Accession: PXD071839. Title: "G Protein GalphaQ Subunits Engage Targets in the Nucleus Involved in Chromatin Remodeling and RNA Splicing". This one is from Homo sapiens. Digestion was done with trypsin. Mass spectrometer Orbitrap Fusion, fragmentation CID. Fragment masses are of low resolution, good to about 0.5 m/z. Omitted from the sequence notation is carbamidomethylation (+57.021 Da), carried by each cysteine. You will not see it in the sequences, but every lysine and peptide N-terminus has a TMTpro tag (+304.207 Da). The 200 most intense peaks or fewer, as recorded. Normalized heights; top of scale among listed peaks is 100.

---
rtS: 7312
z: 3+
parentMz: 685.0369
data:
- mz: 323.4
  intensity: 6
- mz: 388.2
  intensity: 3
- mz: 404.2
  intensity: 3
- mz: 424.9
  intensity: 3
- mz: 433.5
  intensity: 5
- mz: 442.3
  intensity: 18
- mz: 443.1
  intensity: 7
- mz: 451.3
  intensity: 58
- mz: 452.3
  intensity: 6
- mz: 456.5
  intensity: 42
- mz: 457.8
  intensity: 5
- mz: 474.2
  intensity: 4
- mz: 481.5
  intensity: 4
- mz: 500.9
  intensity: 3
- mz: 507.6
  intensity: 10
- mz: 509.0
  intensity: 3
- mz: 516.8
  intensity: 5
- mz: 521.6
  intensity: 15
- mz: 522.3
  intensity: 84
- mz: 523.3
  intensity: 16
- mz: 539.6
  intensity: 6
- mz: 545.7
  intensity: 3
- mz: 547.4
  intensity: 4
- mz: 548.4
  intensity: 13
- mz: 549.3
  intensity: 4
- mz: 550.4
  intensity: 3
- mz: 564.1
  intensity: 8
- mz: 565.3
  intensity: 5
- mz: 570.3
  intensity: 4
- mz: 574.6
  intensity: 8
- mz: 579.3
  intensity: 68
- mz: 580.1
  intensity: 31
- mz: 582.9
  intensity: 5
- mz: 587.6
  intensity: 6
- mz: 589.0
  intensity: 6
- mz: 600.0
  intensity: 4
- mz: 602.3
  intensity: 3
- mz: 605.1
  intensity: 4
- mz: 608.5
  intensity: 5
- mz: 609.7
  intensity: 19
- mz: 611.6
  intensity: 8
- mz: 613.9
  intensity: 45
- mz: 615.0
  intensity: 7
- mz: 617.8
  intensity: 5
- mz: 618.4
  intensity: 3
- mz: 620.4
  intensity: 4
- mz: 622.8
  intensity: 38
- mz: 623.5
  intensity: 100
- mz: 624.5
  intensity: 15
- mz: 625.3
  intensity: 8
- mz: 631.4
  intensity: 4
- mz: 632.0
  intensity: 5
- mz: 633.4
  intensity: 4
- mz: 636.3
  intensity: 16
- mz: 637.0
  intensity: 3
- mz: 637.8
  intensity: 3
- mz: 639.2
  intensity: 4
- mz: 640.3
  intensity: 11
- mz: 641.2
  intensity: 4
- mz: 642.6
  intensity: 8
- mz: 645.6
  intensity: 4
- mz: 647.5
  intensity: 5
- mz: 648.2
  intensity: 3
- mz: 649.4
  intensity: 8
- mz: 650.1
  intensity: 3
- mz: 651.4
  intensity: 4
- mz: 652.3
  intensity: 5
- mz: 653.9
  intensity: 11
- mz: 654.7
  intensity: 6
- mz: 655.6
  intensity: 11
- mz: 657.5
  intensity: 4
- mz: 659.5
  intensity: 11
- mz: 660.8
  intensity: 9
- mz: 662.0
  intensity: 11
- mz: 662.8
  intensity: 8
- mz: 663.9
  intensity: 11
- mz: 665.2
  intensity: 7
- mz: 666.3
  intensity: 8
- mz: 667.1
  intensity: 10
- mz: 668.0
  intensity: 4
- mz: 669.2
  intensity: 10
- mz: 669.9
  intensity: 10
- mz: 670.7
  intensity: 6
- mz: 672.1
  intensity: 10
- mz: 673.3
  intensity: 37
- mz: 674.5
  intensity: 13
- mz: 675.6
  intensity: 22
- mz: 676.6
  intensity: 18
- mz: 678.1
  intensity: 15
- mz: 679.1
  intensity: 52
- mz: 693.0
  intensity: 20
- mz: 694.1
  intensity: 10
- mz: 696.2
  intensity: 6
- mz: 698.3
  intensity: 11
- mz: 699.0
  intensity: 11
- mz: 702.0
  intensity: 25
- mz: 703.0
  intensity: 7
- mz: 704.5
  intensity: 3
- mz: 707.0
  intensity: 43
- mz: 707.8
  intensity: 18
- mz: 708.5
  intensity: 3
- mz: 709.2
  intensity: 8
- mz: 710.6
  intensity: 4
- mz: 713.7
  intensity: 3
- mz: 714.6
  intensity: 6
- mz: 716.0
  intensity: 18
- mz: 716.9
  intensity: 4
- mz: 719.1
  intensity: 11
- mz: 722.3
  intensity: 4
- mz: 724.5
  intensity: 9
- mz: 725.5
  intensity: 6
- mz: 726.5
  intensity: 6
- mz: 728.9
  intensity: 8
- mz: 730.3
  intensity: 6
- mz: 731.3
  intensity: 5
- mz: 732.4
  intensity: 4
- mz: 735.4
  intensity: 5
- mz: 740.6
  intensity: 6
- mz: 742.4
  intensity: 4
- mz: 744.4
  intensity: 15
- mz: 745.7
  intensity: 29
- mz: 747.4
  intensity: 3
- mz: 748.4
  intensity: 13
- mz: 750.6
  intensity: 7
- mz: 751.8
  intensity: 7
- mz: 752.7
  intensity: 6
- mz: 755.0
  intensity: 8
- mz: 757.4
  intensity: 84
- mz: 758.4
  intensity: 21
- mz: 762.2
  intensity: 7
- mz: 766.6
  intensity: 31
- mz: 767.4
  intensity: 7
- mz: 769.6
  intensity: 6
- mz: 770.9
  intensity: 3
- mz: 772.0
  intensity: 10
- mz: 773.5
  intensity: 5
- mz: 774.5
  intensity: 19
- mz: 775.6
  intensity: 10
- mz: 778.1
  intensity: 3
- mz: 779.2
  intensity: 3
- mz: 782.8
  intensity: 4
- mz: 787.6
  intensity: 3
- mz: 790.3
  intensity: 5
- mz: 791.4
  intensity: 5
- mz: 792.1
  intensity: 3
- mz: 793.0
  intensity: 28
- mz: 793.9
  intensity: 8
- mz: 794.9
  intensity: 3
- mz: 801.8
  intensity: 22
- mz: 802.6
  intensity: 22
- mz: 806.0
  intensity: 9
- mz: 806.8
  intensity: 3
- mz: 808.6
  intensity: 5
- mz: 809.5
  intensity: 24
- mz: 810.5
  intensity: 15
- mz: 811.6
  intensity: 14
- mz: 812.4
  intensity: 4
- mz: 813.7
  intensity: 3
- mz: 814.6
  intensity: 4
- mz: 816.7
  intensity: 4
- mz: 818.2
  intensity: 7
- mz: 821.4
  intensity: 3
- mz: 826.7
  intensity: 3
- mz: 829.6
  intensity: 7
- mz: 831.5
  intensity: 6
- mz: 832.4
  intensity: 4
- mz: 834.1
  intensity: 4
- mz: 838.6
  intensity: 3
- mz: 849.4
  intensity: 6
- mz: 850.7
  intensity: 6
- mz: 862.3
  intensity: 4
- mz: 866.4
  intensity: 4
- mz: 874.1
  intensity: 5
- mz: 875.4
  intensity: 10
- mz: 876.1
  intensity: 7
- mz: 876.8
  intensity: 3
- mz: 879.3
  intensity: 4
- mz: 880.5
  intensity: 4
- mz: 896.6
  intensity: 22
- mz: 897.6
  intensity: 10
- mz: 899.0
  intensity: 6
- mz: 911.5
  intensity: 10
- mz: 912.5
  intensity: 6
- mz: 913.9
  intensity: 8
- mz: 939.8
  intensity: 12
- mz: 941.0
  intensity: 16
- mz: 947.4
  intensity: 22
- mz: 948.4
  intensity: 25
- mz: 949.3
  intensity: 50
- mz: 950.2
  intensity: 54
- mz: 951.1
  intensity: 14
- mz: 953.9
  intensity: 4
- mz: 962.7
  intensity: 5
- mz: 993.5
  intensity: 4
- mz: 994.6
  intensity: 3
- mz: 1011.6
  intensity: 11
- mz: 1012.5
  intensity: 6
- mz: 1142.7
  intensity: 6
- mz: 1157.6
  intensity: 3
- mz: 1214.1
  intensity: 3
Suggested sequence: QLLDHMDSWTAK
P(correct): 99%
Mods: only the fixed ones
Chemical formula: C79[13C]14H147N19[15N]4O26S
Precursor mass error: -3.4 ppm
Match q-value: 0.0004
Taxon: Homo sapiens
Residues the ladder does not order: Q1-L3
Identified fragments: 451.3 y1 | 452.3 y1 isotope | 456.5 b5 2+ | 522.3 y2 | 523.3 y2 isotope | 579.3 b7 2+ | 613.9 b8-H2O 2+ | 622.8 b8 2+ | 623.5 y3 | 624.5 y3 isotope | 640.3 y8 2+ | 659.5 b3 | 679.1 precursor-H2O 3+ | 707.0 b9-H2O 2+ | 716.0 b9 2+ | 757.4 b10-H2O 2+ or b4-NH3 | 766.6 b10 2+ | 774.5 b4 | 775.6 b4 isotope | 809.5 y4 | 810.5 y4 isotope | 896.6 y5 | 897.6 y5 isotope | 1011.6 y6 | 1012.5 y6 isotope | 1142.7 y7